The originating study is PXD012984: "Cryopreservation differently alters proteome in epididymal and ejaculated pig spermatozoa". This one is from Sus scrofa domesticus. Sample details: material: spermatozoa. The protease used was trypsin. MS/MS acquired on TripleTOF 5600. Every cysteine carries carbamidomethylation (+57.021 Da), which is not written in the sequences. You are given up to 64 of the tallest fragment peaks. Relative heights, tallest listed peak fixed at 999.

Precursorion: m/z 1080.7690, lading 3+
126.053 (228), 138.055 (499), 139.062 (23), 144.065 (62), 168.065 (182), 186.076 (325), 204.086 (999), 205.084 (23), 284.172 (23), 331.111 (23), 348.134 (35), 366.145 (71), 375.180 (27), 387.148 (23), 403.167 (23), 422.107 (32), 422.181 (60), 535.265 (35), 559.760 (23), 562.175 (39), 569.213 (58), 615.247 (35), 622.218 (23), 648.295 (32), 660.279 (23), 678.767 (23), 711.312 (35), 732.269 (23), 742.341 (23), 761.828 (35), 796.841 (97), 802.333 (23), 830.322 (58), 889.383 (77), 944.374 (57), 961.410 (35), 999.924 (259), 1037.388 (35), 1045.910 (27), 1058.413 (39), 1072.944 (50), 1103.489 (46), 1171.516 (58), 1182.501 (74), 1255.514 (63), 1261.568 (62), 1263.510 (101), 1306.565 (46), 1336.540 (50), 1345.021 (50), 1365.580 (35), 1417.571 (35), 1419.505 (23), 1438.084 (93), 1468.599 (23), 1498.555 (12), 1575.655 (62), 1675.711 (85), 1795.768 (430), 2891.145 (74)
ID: LCTCSAHNNISCR, glycosylated (about 1648 Da of glycan, composition uncertain) - 0.90
Neutral mass: 3239.285 Da
Explained peaks: HexNAc fragment oxonium (138.055); HexNAc fragment oxonium (144.065); HexNAc-2H2O oxonium (168.065); HexNAc-H2O oxonium (186.076); HexNAc oxonium (204.086); HexHexNAc oxonium (366.145); y3 (422.181); y4 (535.265); y11++ (660.279); Y0++ (796.841); a7 (802.333); b7 (830.322); b8 (944.374); Y2++ (999.924); b9 (1058.413); Y2+Fuc++ (1072.944); b10 (1171.516); Y1 (1795.768)